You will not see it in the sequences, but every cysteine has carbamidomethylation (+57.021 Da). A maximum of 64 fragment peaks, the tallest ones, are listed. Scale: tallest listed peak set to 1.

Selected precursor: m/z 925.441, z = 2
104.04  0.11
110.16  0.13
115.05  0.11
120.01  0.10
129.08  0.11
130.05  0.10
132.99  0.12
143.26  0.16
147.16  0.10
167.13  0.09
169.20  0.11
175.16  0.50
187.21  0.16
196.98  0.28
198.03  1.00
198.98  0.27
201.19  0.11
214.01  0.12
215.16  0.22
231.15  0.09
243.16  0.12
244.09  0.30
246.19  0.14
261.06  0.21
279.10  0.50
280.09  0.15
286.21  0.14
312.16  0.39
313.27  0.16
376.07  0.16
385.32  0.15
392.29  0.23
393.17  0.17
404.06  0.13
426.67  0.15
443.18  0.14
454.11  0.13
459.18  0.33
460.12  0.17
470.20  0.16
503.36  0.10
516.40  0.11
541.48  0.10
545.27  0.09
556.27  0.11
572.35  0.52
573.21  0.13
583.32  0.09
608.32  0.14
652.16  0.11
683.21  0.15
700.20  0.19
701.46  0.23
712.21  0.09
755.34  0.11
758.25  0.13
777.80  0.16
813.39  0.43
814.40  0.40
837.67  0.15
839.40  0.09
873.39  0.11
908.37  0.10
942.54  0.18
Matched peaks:
175.16,y1
312.16,y2
459.18,y3
572.35,y4
813.39,y6
942.54,y7
608.32,y9^2+
279.10,b2
392.29,b3
908.37,b7
261.06,b2-H2O
104.04,imm(M)
110.16,imm(H)
573.21,y4 M+1
Ranked matches:
#1 M(+15.99)MLDQCLELQLFHR | fair, 65%
#2 MM(+15.99)LDQCLELQLFHR | speculative, 35%
Measured neutral mass: 1848.867 Da

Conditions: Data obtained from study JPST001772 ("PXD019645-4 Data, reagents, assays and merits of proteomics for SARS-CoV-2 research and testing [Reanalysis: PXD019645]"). Proteolysis: trypsin. Data acquired on Orbitrap Fusion Lumos. Expect fragment mass errors of up to 0.5 m/z.